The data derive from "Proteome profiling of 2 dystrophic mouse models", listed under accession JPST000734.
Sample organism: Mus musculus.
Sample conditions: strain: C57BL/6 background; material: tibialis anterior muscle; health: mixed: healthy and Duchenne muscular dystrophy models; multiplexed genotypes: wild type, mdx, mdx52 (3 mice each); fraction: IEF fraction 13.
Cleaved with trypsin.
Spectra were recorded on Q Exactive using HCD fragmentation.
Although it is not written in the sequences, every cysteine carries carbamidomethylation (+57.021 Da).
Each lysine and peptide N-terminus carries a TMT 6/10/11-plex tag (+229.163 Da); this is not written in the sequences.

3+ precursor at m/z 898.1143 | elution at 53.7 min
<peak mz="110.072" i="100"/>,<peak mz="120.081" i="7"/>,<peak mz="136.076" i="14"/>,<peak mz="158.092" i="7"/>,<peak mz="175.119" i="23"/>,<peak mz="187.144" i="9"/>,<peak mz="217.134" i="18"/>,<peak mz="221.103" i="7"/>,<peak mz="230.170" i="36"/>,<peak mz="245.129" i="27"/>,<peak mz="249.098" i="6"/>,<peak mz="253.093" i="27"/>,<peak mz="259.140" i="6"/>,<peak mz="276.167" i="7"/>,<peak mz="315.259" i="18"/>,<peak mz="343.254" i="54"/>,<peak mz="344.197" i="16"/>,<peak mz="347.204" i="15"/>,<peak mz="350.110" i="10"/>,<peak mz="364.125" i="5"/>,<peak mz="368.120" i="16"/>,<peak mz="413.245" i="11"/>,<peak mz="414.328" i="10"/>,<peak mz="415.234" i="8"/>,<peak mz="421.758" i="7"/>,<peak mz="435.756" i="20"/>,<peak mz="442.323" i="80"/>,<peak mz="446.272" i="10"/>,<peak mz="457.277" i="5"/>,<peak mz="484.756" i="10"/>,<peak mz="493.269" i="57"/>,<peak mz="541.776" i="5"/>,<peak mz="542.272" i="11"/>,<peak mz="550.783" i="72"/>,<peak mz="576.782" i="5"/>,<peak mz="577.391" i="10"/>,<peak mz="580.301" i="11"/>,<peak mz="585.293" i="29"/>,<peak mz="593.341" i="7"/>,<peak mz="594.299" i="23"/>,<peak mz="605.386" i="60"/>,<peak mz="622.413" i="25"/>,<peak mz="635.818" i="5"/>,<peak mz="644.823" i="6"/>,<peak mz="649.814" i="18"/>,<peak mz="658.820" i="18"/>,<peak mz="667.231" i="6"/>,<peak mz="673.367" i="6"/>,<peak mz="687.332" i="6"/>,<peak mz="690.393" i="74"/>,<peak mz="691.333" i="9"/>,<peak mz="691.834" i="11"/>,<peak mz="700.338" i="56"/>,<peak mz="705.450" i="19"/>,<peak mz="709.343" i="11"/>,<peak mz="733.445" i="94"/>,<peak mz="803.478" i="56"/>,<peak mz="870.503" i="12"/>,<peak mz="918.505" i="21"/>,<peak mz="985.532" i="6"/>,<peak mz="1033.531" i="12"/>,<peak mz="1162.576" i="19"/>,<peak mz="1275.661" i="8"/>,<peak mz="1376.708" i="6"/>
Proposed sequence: LVYQHDDSETIEDDIPFVATR
Estimated probability: 99%
PTMs: only the fixed ones
Error: -0.7 ppm
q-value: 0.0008
Protein's organism: Mus musculus
Measured neutral mass: 2691.321 Da
Residues whose order the peaks leave open: none
Peak assignments:
110.072  immonium H
120.081  immonium F
136.076  immonium Y
158.092  y1-NH3
175.119  y1
217.134  int PF-CO
230.170  tag ion
245.129  int PF
253.093  int HD
259.140  y2-NH3
276.167  y2
315.259  a1
343.254  b1
344.197  int PFV
347.204  y3
368.120  int HDD
414.328  a2
415.234  int PFVA
435.756  b5++
442.323  b2
446.272  y4
457.277  int IPFV
484.756  b6-NH3++
493.269  b6++
541.776  b7-H2O++
542.272  b7-NH3++
550.783  b7++
577.391  a3
585.293  b8-H2O++
593.341  y5
594.299  b8++
605.386  b3
649.814  b9-H2O++
658.820  b9++
673.367  y6-NH3
690.393  y6
700.338  b10-H2O++
705.450  a4
709.343  b10++
733.445  b4
803.478  y7
870.503  b5
918.505  y8
985.532  b6
1033.531  y9
1162.576  y10
1275.661  y11
1376.708  y12